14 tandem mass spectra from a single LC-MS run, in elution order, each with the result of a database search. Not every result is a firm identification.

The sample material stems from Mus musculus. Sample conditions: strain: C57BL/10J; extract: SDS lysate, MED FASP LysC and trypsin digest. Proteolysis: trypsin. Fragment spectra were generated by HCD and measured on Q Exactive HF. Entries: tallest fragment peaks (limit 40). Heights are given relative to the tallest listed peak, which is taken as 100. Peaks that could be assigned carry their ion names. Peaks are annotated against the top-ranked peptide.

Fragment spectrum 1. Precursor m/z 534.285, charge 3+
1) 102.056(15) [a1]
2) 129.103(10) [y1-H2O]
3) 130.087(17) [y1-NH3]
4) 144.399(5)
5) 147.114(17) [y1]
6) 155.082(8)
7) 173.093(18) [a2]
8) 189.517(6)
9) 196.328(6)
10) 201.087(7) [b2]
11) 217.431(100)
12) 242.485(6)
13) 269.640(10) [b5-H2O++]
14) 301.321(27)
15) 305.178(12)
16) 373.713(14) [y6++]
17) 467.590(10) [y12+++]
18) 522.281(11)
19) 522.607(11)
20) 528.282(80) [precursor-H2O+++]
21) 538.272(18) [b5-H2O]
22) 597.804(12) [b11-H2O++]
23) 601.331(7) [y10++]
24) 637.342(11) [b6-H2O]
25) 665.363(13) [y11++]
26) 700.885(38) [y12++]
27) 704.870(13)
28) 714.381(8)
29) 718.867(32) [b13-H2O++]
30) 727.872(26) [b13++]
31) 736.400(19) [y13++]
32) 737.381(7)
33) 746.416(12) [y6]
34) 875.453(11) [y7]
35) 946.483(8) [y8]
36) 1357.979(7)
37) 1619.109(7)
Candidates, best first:
  EAAQRVAESNRLEK [99%]
PTMs: none | Bond coverage: 8 of 13 | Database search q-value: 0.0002 | Source protein: RIMS-binding protein 2 (Rimbp2, Q80U40) | Observed mass: 1599.833 Da

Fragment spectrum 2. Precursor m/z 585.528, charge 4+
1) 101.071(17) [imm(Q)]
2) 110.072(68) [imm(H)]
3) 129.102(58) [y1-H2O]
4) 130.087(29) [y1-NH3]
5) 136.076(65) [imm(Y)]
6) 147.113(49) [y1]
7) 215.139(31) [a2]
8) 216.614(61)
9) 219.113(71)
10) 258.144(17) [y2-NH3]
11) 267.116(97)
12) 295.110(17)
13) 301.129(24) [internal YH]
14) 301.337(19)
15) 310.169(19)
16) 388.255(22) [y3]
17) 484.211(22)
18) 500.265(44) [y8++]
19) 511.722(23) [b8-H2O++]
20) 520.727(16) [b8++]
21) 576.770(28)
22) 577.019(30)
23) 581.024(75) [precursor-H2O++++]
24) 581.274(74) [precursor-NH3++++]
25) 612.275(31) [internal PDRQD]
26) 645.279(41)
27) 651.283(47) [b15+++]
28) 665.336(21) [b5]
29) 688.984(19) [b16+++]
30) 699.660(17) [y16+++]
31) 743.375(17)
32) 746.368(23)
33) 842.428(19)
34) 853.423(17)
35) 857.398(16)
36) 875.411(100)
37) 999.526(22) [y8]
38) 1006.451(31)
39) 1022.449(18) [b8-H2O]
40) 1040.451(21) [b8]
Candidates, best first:
  ELERHMEDYHPDRQDIQK [90%]
PTMs: none | Bond coverage: 7 of 17 | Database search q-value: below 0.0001 | Source protein: Rho guanine nucleotide exchange factor 7 (Arhgef7, Q9ES28) | Observed mass: 2338.083 Da

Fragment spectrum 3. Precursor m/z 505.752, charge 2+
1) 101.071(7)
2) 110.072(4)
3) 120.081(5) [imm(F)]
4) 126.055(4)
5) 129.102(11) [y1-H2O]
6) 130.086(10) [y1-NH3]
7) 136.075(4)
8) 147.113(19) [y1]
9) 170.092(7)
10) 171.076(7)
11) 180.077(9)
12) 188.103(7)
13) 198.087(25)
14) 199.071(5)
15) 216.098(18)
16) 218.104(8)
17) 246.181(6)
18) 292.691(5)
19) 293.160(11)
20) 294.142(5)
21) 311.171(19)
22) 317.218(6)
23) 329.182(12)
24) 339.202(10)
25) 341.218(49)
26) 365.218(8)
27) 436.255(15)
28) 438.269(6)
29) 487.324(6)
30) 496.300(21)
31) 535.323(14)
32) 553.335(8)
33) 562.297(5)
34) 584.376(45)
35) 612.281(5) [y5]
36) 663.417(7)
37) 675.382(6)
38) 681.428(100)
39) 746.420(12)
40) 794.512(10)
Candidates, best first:
  GELVTNCFK [80%]
  none of these [20%]
Observed mass: 1009.489 Da
Further peaks fit a co-eluting peptide: QSLPPGLAVK [z=2] - b2 216.098, y2 246.181, y3 317.218, b3 329.182, y5 487.324, y6 584.376, y7 681.428, y8 794.512

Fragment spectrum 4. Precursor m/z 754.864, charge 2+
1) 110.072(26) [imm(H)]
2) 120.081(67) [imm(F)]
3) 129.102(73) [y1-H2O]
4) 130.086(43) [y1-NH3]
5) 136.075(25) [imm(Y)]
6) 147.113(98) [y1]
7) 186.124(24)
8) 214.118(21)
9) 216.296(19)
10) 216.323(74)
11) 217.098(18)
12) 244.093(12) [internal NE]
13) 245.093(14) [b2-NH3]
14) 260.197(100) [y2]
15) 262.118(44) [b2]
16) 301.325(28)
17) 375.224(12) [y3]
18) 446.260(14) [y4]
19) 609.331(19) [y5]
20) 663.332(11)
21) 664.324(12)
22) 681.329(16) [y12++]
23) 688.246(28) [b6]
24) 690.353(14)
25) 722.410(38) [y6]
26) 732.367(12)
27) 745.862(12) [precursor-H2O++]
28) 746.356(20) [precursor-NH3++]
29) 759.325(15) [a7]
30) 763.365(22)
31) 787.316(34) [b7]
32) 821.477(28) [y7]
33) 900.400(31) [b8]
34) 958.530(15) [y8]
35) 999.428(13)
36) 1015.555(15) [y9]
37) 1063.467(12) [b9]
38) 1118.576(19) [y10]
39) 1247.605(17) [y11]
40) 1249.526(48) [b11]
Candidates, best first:
  FNECGHVLYADIK [99%]
PTMs: none | Bond coverage: 12 of 12 | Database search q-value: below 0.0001 | Source protein: Heterogeneous nuclear ribonucleoprotein M (Hnrnpm, Q9D0E1) | Observed mass: 1507.713 Da

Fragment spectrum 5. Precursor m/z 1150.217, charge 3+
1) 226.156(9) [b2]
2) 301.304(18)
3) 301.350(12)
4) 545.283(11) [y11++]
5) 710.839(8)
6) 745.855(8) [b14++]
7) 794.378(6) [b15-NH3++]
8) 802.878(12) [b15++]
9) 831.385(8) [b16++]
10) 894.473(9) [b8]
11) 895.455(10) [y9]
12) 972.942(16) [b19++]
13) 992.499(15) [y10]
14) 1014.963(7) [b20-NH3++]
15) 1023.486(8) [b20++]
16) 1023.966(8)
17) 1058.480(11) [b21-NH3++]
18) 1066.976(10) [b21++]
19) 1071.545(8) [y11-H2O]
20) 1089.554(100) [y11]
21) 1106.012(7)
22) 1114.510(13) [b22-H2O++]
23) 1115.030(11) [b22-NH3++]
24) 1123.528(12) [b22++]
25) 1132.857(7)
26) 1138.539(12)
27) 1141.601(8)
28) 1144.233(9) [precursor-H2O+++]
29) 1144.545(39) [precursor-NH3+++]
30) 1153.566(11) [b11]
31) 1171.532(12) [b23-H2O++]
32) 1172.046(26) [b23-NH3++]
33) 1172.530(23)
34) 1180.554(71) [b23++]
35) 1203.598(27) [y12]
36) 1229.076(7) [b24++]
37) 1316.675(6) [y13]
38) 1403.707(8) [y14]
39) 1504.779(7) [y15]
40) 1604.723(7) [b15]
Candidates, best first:
  KPSPFLSHSGDHEANGPGETSLNPPGFATATAEK [90%]
PTMs: none | Bond coverage: 13 of 33 | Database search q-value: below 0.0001 | Source protein: Microtubule-associated protein 1A (Map1a, Q9QYR6) | Observed mass: 3447.629 Da

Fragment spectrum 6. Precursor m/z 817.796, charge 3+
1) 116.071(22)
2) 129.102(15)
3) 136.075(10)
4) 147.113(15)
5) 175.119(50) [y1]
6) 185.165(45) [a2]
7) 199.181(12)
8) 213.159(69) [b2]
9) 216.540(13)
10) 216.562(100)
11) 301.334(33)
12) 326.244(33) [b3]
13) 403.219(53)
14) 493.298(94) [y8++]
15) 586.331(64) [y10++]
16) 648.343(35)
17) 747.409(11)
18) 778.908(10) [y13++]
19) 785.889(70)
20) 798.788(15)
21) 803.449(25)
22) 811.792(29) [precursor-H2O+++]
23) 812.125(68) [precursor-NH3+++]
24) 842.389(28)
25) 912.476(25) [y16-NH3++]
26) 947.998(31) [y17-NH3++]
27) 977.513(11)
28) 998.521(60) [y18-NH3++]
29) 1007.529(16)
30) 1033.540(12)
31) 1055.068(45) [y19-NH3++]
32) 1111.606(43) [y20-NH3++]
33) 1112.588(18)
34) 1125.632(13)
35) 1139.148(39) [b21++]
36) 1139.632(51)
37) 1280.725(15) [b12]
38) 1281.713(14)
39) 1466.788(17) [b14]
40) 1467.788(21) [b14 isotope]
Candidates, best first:
  LVIITAGARQQEGESRLNLVQR [85%]
  none of these [15%]
PTMs: none | Bond coverage: 6 of 21 | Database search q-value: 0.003 | Source protein: L-lactate dehydrogenase A chain (Ldha, P06151) | Observed mass: 2450.366 Da

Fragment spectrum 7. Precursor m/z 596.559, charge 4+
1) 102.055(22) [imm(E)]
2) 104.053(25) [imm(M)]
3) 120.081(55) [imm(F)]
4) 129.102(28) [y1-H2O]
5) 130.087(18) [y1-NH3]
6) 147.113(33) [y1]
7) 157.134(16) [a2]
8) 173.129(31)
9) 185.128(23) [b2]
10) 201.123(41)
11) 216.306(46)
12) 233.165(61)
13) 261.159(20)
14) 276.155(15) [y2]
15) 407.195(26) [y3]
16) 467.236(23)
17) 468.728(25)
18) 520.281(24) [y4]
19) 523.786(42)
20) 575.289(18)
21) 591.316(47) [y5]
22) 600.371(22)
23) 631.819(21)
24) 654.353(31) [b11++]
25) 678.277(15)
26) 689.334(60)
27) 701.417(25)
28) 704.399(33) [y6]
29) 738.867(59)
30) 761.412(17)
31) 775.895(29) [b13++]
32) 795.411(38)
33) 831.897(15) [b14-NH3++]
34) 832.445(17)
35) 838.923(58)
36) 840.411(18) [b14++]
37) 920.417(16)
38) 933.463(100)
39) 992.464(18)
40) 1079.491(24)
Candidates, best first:
  LAVLHRNNQFNQDELALMEK [90%]
PTMs: none | Bond coverage: 9 of 19 | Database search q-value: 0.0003 | Source protein: Tumor necrosis factor alpha-induced protein 8 (Tnfaip8, Q921Z5) | Observed mass: 2382.207 Da

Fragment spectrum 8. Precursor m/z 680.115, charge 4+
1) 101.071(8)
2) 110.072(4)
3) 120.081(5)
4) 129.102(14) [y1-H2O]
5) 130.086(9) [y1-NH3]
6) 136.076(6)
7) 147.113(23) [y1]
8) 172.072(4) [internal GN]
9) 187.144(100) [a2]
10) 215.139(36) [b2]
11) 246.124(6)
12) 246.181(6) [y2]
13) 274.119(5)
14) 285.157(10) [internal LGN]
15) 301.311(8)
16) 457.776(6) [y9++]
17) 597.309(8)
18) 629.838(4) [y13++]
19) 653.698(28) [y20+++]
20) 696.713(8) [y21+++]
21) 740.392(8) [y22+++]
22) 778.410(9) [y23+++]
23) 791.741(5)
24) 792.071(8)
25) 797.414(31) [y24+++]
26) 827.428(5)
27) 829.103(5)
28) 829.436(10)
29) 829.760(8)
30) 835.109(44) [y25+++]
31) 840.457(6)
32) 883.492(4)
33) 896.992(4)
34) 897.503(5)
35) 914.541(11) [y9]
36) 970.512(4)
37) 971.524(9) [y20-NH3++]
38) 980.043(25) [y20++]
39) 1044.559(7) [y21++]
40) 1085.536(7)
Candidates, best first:
  TILGNMEPPRGPPVSGAEPSRAVGTVK [90%]
PTMs: none | Bond coverage: 10 of 26 | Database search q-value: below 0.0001 | Source protein: non-specific serine/threonine protein kinase (Araf, E9Q0P8) | Observed mass: 2716.431 Da

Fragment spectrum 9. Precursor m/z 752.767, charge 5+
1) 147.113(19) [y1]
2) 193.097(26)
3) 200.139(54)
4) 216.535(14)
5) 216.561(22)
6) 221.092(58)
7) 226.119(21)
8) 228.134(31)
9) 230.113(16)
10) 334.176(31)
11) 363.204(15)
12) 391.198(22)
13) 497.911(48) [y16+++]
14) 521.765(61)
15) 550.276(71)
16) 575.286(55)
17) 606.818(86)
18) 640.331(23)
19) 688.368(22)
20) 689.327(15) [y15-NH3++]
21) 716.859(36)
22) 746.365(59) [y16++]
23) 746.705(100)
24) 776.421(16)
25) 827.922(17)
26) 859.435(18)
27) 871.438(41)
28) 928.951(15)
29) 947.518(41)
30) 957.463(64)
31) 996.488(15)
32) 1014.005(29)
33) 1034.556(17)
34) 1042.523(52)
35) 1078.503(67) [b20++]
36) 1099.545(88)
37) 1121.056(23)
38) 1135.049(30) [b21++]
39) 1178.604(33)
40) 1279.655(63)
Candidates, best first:
  RDLAAEPGNMWMRLPSDSAGIPQAGGEAEPHATAAGK [60%]
  none of these [40%]
Observed mass: 3758.799 Da

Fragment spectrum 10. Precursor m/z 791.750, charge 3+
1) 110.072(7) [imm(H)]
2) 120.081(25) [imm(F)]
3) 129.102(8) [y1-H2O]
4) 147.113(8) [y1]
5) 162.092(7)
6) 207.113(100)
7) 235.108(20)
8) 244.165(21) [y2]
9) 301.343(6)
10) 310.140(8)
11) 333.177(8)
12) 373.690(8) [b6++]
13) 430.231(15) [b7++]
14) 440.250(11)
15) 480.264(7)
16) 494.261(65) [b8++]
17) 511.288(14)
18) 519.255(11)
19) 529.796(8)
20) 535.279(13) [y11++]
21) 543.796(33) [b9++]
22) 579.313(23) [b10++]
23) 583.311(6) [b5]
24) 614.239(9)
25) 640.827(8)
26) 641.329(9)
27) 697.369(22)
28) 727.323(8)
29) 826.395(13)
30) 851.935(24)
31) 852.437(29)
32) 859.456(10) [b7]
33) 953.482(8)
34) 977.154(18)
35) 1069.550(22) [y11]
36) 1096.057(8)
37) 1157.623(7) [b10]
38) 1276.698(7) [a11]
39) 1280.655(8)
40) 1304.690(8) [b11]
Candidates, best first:
  AARFHYLQVAFPGASDADLVPK [90%]
PTMs: none | Bond coverage: 9 of 21 | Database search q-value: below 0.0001 | Source protein: ArfGAP with dual PH domains 1 (Adap1, E9PY16) | Observed mass: 2372.228 Da

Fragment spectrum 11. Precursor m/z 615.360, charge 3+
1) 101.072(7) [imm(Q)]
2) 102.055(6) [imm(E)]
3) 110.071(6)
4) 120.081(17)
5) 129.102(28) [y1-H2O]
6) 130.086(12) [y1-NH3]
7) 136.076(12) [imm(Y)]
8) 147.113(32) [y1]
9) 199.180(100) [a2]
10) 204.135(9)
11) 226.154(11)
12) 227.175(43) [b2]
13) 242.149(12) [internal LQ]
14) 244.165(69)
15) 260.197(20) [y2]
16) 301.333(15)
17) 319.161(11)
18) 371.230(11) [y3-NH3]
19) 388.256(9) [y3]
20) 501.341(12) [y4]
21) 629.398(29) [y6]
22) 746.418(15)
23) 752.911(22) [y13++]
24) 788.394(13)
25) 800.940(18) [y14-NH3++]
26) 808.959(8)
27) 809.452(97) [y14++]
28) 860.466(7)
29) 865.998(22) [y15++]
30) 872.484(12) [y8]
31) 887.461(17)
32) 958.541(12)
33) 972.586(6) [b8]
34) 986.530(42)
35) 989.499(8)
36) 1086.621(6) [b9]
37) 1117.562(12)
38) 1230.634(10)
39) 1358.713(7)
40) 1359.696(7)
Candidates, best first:
  LLLYRVVDNEGALQLK [99%]
PTMs: none | Bond coverage: 10 of 15 | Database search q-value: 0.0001 | Source protein: WD repeat-containing protein 13 (Wdr13, Q91V09) | Observed mass: 1843.058 Da

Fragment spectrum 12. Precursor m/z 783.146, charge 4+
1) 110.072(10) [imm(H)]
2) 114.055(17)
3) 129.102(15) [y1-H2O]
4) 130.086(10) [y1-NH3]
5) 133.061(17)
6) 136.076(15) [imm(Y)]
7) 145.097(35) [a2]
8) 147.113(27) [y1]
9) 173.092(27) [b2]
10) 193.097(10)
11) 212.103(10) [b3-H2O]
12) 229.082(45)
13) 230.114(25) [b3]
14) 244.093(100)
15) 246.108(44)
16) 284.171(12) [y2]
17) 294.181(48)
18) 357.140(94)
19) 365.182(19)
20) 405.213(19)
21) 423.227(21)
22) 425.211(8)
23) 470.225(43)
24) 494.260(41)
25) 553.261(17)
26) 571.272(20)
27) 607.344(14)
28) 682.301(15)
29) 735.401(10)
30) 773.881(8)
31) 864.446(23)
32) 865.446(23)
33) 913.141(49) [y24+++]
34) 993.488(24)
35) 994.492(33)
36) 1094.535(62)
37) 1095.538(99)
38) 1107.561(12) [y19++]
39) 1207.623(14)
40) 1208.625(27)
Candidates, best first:
  TAGYPNVNVHNFTTSWRDGLAFNAIVHK [60%]
  none of these [40%]
Observed mass: 3128.555 Da

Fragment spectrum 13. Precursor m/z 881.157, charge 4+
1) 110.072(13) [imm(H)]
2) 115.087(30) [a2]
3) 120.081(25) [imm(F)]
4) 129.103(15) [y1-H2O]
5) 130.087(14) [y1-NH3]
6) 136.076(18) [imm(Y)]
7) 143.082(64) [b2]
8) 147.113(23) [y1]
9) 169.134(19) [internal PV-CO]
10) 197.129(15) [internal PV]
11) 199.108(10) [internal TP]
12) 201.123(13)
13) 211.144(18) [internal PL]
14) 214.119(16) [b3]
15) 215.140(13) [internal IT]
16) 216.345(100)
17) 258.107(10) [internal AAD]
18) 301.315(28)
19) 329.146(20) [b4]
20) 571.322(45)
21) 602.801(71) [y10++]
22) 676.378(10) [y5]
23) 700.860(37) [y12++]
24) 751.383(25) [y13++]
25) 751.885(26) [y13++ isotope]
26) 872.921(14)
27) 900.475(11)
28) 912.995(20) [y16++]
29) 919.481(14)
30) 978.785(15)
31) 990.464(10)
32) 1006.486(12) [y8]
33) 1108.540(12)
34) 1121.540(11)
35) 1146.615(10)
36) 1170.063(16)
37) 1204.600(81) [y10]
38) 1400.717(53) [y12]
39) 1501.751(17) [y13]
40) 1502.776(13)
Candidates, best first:
  AAADLM[Oxidation]TYCDAHACEDPLITPVPTSENPFREK [90%]
PTMs: oxidation on M6 | Bond coverage: 10 of 31 | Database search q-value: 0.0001 | Source protein: Guanine nucleotide-binding protein G(I)/G(S)/G(O) subunit gamma-3 (Gng3, P63216) | Observed mass: 3520.599 Da

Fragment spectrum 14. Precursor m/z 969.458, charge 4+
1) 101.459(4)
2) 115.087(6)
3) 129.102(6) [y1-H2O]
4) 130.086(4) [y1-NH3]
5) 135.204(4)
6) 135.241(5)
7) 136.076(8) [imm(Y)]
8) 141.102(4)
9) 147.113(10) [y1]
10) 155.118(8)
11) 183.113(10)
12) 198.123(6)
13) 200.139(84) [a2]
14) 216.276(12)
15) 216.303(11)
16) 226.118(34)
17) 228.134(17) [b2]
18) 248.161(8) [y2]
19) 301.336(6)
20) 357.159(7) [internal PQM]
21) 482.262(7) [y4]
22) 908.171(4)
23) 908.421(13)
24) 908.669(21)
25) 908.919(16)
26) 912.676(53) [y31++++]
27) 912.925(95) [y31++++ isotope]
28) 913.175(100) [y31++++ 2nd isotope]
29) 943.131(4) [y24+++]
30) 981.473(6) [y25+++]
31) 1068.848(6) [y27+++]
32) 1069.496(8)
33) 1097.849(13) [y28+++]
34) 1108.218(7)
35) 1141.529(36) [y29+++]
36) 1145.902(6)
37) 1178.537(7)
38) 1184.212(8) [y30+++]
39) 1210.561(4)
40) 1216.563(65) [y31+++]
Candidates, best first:
  NIPQMSFDDTEREPEQTFSLNRDITGELEYATK [90%]
PTMs: none | Bond coverage: 10 of 32 | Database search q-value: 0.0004 | Source protein: PITH domain-containing protein 1 (Pithd1, Q8BWR2) | Observed mass: 3873.803 Da